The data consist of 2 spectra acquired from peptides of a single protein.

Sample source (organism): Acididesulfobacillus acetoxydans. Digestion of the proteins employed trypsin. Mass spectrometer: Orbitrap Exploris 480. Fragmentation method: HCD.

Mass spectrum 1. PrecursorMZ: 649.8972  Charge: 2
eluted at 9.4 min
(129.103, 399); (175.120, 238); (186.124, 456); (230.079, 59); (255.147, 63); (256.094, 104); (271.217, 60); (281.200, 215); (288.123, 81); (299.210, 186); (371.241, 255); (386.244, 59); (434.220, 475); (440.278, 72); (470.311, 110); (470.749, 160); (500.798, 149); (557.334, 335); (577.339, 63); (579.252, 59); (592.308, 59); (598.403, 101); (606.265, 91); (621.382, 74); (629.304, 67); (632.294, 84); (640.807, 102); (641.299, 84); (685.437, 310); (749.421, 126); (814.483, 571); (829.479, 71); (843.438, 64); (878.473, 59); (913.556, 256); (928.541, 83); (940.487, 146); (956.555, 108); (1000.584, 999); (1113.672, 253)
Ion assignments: {"1000.584": "y9", "814.483": "y7", "186.124": "b2", "557.334": "y10++", "685.437": "y6", "913.556": "y8", "371.241": "y3", "1113.672": "y10", "175.120": "y1", "281.200": "b3-H2O", "299.210": "b3", "500.798": "y9++", "470.311": "y4", "598.403": "y5", "928.541": "b9", "621.382": "y11++", "829.479": "b8", "271.217": "a3", "386.244": "b4"}
Candidates:
- GKISVESKVPVR [99%]

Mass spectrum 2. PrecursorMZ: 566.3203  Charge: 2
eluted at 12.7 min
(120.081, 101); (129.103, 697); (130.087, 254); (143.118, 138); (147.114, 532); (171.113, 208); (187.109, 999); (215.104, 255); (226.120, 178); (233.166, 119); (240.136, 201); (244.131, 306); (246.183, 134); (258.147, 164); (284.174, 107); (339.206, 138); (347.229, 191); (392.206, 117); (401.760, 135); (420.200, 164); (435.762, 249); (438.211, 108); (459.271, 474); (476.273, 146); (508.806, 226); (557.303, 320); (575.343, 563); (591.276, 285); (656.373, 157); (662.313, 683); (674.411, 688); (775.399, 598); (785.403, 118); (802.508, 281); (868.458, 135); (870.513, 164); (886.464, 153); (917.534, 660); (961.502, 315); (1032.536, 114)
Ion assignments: {"187.109": "a2", "129.103": "y1-H2O", "674.411": "y6", "917.534": "y8", "575.343": "y5", "147.114": "y1", "459.271": "y8++", "557.303": "b5", "244.131": "internal-DK", "802.508": "y7", "215.104": "b2", "130.087": "y1-NH3", "508.806": "y9++", "347.229": "y3", "656.373": "b6", "886.464": "b8", "476.273": "y4", "401.760": "y7++", "868.458": "b8-H2O", "246.183": "y2", "785.403": "b7"}
Candidates:
- DVDKVVETVK [99%]
Probable co-eluting peptide: VASVIAASEER [z=2] - b2 171.113, b3 258.147, y5 591.276, y6 662.313, y7 775.399, y9 961.502, y10 1032.536

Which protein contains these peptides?
Malate dehydrogenase (Oxaloacetate-decarboxylating) (DEACI_2825, A0A8S0XCG2).

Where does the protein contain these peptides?
GKISVESKVPVR (16-27), DVDKVVETVK (112-121).

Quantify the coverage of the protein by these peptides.
Of 409 residues, they cover 22 (5%).